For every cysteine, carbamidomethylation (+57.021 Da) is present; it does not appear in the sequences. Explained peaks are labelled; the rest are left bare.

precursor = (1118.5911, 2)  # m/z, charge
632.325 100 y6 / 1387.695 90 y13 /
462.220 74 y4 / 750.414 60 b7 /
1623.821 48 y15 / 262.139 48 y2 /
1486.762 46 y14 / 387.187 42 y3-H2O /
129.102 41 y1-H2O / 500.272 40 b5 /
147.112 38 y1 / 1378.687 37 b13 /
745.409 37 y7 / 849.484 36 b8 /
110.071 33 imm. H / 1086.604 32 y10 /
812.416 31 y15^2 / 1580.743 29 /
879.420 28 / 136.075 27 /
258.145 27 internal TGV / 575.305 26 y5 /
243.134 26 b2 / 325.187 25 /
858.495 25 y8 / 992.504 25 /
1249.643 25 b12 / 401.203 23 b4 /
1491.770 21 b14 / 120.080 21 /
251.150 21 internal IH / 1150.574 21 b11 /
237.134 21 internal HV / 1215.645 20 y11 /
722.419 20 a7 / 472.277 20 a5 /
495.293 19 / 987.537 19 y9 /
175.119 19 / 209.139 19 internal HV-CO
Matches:
1) IETGVIHVGDEVELLGLGE[Methyl]DK [0.85]
2) something else [0.15]
Modified residues: methylation on E19
Intensity explained: 86%
Cleavages seen: 16 of 20
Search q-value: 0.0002
From protein: Elongation factor Tu (tuf, A0A2G9IHV0)
Organism: Prevotella intermedia
Measured neutral mass: 2235.168 Da

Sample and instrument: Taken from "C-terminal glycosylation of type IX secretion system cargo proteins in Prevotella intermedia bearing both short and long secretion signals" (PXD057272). Sampled organism(s): Prevotella intermedia ATCC 25611 = DSM 20706. Experimental condition: strain: ATCC 25611; medium: brain-heart infusion and tryptic soy broth with hemin, vitamin K and cysteine; time: 24 h growth. Proteins were subjected to digestion with trypsin. Spectrometer: Orbitrap Fusion Lumos.